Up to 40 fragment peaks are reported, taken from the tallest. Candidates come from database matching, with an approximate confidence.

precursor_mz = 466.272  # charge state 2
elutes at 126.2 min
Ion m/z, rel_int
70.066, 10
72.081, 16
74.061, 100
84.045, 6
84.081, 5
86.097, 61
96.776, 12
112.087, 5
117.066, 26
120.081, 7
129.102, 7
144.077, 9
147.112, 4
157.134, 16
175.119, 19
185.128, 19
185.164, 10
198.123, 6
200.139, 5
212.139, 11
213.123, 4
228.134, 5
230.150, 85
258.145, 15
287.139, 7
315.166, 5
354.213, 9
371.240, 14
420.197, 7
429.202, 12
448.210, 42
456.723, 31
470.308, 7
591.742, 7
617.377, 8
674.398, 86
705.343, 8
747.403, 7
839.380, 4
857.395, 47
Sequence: [+57.0215]-SLGFVPVR (prob. 65%)
Measured neutral mass: 930.529 Da
Fragment assignments:
| m/z | ion |
|---|---|
| 70.066 | imm. P |
| 72.081 | imm. V |
| 86.097 | imm. L/I |
| 112.087 | imm. R-NH3 |
| 117.066 | a1 |
| 120.081 | imm. F |
| 175.119 | y1 |
| 230.150 | a2 |
| 258.145 | b2 |
| 315.166 | b3 |
| 354.213 | y3-NH3 |
| 371.240 | y3 |
| 470.308 | y4 |
| 617.377 | y5 |
| 674.398 | y6 |

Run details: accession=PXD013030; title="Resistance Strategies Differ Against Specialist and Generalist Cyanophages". Conditions of this sample: organism: Synechococcus; treatment: cyanophage infection. Digestion of the proteins employed trypsin. Tandem mass spectra were obtained on Q Exactive by means of HCD fragmentation.